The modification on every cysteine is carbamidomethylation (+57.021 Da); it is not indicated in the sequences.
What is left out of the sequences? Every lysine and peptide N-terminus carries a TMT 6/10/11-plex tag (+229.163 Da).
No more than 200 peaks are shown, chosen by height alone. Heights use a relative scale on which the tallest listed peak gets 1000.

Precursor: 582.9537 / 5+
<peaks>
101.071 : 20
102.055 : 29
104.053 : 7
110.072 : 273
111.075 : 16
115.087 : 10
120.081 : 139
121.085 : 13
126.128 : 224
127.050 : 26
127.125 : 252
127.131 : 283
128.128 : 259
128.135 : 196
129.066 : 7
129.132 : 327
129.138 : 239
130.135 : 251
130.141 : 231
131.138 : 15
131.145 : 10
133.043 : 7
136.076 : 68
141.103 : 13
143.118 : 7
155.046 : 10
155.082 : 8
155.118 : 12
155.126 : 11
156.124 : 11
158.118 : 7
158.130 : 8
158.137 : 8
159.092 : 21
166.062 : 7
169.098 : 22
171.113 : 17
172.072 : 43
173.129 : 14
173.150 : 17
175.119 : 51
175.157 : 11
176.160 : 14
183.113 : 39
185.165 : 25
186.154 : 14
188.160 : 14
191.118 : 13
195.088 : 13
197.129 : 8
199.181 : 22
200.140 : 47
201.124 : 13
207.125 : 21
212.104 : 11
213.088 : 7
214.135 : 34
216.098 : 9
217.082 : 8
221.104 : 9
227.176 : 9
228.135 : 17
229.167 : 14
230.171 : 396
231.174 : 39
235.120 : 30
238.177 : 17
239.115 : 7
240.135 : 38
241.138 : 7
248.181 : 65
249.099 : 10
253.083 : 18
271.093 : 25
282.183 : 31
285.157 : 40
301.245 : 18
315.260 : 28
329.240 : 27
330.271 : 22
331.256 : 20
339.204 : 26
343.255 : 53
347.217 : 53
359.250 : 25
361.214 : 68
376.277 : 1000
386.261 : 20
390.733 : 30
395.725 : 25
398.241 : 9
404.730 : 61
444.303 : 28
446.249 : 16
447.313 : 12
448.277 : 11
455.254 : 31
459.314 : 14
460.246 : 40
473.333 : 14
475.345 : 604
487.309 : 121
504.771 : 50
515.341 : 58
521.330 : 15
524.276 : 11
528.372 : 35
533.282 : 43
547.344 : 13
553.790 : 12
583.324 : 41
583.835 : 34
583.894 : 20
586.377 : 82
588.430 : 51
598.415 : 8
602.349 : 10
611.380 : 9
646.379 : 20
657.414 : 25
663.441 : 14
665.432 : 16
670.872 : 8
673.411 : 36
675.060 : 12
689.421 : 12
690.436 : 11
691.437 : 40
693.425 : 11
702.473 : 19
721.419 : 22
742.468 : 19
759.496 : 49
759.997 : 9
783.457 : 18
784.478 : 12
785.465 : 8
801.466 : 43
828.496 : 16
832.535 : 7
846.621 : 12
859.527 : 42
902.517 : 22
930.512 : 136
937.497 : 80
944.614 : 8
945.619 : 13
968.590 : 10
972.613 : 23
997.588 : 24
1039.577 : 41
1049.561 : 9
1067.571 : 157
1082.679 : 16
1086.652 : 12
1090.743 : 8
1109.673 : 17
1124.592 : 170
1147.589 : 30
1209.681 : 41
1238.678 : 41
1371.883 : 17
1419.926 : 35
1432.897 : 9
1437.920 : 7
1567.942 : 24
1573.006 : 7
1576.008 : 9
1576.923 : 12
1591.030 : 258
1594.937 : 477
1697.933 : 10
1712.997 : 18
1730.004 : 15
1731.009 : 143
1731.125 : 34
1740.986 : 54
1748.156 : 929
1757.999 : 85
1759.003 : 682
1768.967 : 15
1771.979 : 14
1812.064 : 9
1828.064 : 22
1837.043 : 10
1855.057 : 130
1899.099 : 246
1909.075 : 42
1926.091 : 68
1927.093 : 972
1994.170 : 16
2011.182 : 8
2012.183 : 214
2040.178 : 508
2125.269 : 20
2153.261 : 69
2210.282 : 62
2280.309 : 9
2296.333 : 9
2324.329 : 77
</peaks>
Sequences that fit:
- ITAASQEHGLKYPALIGNLVK	99%
Theoretical neutral mass: 2909.7311 Da | Precursor mass error: +0.3 ppm | Intensity explained: 50% | Bonds covered: 18 of 20 | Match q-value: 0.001 | Protein: Large ribosomal subunit protein bL20m (MRPL20, Q9BYC9) | Residues: 72-92 | Taxon: Homo sapiens | Measured neutral mass: 2909.732 Da
Fragment ions: 101.071 -> Q immonium, 102.055 -> E immonium, 110.072 -> H immonium, 111.075 -> H immonium M+1, 126.128 -> tag reporter, 127.125 -> tag reporter, 127.131 -> tag reporter, 128.128 -> tag reporter, 128.135 -> tag reporter, 129.132 -> tag reporter, 129.138 -> tag reporter, 130.135 -> tag reporter, 130.141 -> tag reporter, 131.138 -> tag reporter, 131.145 -> tag reporter, 136.076 -> Y immonium, 230.171 -> tag ion, 231.174 -> tag ion M+1, 238.177 -> y2²⁺, 282.183 -> PAL internal, 285.157 -> IGN internal, 315.260 -> a1, 343.255 -> b1, 359.250 -> y1-NH3, 376.277 -> y1, 398.241 -> LIGN internal, 444.303 -> b2, 475.345 -> y2, 515.341 -> b3, 528.372 -> GLK internal, 553.790 -> b9-H2O²⁺, 586.377 -> b4, 588.430 -> y3, 665.432 -> HGLK internal, 673.411 -> b5, 689.421 -> KYPA internal, 691.437 -> GLKY internal, 702.473 -> y4, 742.468 -> y5-NH3, 759.496 -> y5, 783.457 -> b6-H2O, 801.466 -> b6, 902.517 -> a7, 930.512 -> b7, 1039.577 -> a8, 1049.561 -> b8-H2O, 1067.571 -> b8, 1124.592 -> b9, 1576.923 -> b11-H2O, 1594.937 -> b11, 1730.004 -> a12, 1740.986 -> b12-NH3, 1757.999 -> b12, 1837.043 -> b13-H2O, 1855.057 -> b13, 1909.075 -> b14-NH3, 1926.091 -> b14

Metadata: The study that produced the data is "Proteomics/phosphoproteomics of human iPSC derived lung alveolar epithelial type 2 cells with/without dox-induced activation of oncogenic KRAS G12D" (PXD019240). The biological material was derived from Homo sapiens. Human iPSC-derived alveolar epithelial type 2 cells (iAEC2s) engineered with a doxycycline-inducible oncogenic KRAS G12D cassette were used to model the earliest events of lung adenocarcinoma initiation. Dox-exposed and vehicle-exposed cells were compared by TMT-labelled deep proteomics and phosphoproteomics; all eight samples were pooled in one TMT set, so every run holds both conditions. Conditions of this sample: strain: iPSC line with NKX2-1 GFP and SFTPC tdTomato reporters; material: iPSC-derived alveolar epithelial type 2 cells; genotype: doxycycline-inducible KRAS G12D in AAVS1; extract: whole proteome; tmt mix: doxycycline vs vehicle. Cleaved with trypsin. Acquisition was done on Q Exactive HF-X. Fragment peaks have been charge-reduced to 1+ wherever their charge could be determined.